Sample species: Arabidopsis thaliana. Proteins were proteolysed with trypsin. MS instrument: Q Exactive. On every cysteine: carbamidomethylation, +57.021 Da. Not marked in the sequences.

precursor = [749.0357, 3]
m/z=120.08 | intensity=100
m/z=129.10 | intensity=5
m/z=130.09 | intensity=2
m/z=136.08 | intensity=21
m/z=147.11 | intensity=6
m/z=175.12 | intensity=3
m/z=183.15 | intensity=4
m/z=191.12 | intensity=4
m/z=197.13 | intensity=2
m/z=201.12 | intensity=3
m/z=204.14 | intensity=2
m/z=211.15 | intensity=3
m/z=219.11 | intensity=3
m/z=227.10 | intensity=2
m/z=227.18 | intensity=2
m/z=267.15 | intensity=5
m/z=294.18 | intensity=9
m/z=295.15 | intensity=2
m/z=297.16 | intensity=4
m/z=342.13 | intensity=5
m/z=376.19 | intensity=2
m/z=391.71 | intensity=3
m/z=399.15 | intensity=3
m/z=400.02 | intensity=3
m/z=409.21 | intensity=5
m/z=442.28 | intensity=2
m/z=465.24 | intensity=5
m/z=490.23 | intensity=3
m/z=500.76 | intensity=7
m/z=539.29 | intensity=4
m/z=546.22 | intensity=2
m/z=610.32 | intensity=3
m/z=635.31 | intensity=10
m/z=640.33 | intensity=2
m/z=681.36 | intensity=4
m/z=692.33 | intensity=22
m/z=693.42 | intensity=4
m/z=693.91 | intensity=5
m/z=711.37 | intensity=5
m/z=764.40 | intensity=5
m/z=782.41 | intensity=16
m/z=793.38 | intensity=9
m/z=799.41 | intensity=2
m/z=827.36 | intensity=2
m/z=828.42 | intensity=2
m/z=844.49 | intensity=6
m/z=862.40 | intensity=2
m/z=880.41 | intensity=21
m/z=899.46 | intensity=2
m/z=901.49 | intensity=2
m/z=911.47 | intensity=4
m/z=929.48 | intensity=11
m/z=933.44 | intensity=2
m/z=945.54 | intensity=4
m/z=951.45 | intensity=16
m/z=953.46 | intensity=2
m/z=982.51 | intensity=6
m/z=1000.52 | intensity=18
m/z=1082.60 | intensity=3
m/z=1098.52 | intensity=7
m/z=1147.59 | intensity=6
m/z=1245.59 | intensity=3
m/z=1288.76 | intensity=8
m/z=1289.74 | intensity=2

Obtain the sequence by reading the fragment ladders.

Precursor at m/z 749.0357 and 3+, hence neutral mass 2244.085 Da.

y-ion series, C-terminus onward, starting at 19.018 (water plus a proton):
y1 147.11: +128.09 = K
y2 294.18: +147.07 = F
y3 409.21: +115.03 = D
y5 635.31: +226.10 = a gap (could be E + P, in either order)
y6 692.33: +57.02 = G
y7 793.38: +101.05 = T
y8 880.41: +87.03 = S
y9 951.45: +71.04 = A
y10 1098.52: +147.07 = F
y11 1245.59: +147.07 = F
What remains between the final y ion and the whole peptide (MH+)? 999.50 = a gap, not read here

The b series is read from the N-terminus and starts from a proton (1.007):
b(n) 640.33: +639.32 = a gap, not read here
b(n) 711.37: +71.04 = A
b(n) 782.41: +71.04 = A
b(n) 929.48: +147.07 = F
b(n) 1000.52: +71.04 = A
b(n) 1147.59: +147.07 = F

Reading, N- to C-terminus: <gap 639.32>AAFAFFASTG<gap 226.10>DFK (unresolved stretches are given as masses).

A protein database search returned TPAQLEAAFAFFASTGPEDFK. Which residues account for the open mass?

639.32 = TPAQLE (calculated 639.323)
226.10 = PE (calculated 226.095)
The peptide's calculated mass is 2244.074 Da.

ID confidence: 98%
Labelled peaks: imm F = 120.08; y1-H2O = 129.10; y1-NH3 = 130.09; y1 = 147.11; internal AF-CO = 191.12; internal AF = 219.11; internal PE = 227.10; internal FF-CO = 267.15; y2 = 294.18; internal FF = 295.15; internal PAQ = 297.16; internal PED = 342.13; internal GPED = 399.15; y3 = 409.21; internal PAQLE = 539.29; internal PAQLEA = 610.32; y5 = 635.31; b6 = 640.33; y6 = 692.33; b7 = 711.37; b8-H2O = 764.40; b8 = 782.41; y7 = 793.38; y8-H2O = 862.40; y8 = 880.41; b9-H2O = 911.47; b9 = 929.48; y9-H2O = 933.44; y9 = 951.45; b10-H2O = 982.51; b10 = 1000.52; y10 = 1098.52; b11 = 1147.59; y11 = 1245.59